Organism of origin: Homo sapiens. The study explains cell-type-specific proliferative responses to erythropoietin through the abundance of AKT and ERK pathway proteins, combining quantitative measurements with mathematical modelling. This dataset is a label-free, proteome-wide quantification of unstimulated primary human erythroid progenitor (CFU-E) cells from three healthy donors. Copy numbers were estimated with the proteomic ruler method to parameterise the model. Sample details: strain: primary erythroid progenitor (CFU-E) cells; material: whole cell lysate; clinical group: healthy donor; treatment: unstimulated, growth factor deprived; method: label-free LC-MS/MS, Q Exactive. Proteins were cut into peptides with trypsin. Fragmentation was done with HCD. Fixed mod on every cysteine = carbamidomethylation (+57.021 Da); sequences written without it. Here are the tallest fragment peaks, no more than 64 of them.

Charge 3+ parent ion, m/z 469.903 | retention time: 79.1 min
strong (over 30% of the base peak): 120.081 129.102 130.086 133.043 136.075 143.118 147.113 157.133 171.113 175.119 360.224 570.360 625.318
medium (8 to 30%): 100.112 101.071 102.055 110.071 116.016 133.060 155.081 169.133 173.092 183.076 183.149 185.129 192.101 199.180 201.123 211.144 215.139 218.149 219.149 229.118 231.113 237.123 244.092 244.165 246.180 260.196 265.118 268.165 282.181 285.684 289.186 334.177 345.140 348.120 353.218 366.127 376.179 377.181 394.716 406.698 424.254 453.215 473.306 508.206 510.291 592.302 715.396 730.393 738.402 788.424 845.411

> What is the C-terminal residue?
K = lysine.

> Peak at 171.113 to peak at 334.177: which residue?
The residue matching the gap of 163.064 is tyrosine (Y), residue mass 163.063.

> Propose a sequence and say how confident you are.
AVYTQDCPLAAAK
Match confidence: confident

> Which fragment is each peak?
Imm-Q at 101.071, y1-H2O at 129.102, y1-NH3 at 130.086, Imm-C(cam) at 133.043, Imm-Y at 136.075, a2 at 143.118, y1 at 147.113, b2 at 171.113, y2-NH3 at 201.123, y2 at 218.149, int(PLA) at 282.181, y6^2 at 285.684, y3 at 289.186, b3 at 334.177, int(TQD) at 345.140, int(PLAA) at 353.218, y4 at 360.224, int(PLAAA) at 424.254, y5 at 473.306, int(YTQD) at 508.206, y6 at 570.360, y7 at 730.393, y8 at 845.411